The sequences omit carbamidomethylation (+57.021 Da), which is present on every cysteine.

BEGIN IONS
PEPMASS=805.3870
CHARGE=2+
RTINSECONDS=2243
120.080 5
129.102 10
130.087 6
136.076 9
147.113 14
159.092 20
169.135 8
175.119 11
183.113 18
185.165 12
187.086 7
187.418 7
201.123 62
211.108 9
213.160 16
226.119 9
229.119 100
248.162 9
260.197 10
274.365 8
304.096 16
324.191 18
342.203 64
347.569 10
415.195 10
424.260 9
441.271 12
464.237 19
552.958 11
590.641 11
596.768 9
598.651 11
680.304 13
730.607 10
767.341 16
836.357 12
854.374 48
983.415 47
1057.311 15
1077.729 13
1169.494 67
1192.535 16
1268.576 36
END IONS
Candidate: EVIVWESSSEESTK
Certainty: 0.99
Could also be: none found
PTMs: none
Molecular formula: C69H108N16O28
Calculated mass: 1608.7519 Da
Precursor error: +4.7 ppm
Share of listed intensity explained: 74%
Bonds covered: 10 of 13
Assigned peaks: 129.102 [y1-H2O] | 130.087 [y1-NH3] | 147.113 [y1] | 159.092 [Imm-W] | 185.165 [VI-CO internal] | 201.123 [a2] | 211.108 [b2-H2O] | 213.160 [VI internal] | 229.119 [b2] | 248.162 [y2] | 324.191 [b3-H2O] | 342.203 [b3] | 415.195 [VWE internal] | 441.271 [b4] | 464.237 [y4] | 680.304 [y6] | 767.341 [y7] | 836.357 [y8-H2O] | 854.374 [y8] | 983.415 [y9] | 1169.494 [y10] | 1268.576 [y11]

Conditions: Peptides were generated by digestion with trypsin. Fragmentation used: HCD.